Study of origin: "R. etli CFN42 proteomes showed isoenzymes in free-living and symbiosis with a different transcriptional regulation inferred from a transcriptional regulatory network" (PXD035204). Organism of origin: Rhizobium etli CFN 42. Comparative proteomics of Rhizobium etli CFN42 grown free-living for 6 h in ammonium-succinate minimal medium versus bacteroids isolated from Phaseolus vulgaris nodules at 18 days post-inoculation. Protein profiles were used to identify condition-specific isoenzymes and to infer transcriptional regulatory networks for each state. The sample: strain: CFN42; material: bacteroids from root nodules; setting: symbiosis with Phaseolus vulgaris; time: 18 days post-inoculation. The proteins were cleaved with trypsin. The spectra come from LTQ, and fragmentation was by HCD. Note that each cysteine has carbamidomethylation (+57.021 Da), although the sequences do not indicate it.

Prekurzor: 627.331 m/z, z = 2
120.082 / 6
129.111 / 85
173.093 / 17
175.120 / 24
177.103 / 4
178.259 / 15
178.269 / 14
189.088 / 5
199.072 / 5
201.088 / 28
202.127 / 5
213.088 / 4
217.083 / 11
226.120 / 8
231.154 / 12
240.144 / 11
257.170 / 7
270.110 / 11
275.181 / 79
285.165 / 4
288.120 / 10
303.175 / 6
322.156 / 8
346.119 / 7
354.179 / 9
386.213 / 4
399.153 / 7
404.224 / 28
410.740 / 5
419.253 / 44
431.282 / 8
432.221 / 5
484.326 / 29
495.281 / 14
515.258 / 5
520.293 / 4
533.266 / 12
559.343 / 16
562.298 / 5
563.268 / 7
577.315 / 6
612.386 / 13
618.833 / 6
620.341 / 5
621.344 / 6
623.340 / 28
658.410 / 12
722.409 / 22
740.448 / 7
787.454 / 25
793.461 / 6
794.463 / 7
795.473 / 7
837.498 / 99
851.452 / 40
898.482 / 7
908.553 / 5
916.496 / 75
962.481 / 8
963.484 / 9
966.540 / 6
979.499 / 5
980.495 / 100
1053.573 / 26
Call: AQ[+0.9840]SEPQQPVLR [confident]
Modified residues: deamidation on Q2; Explained intensity: 30%; Backbone bonds with an ion: 7 of 10; Protein: Chromosome partitioning protein B (parB, Q2K2S4); Species: Rhizobium etli; Order not fixed by the main ion series: A1-Q2, P8-L10
What each peak is:
837.498: y7
419.253: y7^2+
484.326: y4
201.088: b2
1053.573: y9
175.120: y1
173.093: a2
612.386: y5
270.110: b3-18
288.120: b3
354.179: PQQ internal
399.153: b4-18
740.448: y6
966.540: y8
410.740: y7-17^2+